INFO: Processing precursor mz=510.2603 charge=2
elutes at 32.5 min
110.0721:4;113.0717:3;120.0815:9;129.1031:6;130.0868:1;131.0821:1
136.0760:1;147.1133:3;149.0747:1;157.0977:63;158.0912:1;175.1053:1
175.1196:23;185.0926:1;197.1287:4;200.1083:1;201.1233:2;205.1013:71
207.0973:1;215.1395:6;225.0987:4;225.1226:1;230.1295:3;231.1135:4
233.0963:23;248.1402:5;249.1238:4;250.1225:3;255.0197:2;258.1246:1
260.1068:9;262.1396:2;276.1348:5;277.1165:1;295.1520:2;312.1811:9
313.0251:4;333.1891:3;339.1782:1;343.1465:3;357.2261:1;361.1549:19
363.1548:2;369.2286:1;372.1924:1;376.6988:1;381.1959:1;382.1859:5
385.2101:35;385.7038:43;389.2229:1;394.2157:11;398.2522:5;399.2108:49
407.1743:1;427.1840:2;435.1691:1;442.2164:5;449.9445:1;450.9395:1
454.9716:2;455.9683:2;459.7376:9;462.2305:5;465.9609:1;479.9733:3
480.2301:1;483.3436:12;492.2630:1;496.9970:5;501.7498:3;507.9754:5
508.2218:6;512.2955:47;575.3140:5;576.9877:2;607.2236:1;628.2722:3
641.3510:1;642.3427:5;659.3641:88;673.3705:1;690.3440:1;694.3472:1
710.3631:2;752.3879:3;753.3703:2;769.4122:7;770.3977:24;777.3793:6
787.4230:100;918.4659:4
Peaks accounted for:
175.1196,y1 +R
312.1811,y2 +H
399.2108,y3 +S
512.2955,y4 +I
659.3641,y5 +F
787.4230,y6 +Q
394.2157,y6^2
918.4659,y7 +M
459.7376,y7^2
233.0963,b2 +TM
361.1549,b3 +Q
508.2218,b4 +F
158.0912,y1-NH3
295.1520,y2-NH3
382.1859,y3-NH3
248.1402,y4-NH3^2
641.3510,y5-H2O
642.3427,y5-NH3
769.4122,y6-H2O
770.3977,y6-NH3
385.2101,y6-H2O^2
385.7038,y6-NH3^2
343.1465,b3-H2O
205.1013,a2
480.2301,a4
501.7498,precursor-NH3^2
201.1233,int(IS)
225.0987,int(SH)
260.1068,int(MQ)
276.1348,int(QF)
389.2229,int(QFI)
407.1743,int(MQF)
110.0721,Imm-H
120.0815,Imm-F
Rank 1: TMQFISHR (very high, 99%)
Theoretical neutral mass: 1018.5018 Da
Mass error: +4.1 ppm
Backbone bonds with an ion: 7 of 7
Species: Homo sapiens
Precursor neutral mass: 1018.506 Da
Order taken from the database: none

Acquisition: Organism(s): Homo sapiens. Fragment ions were generated by HCD.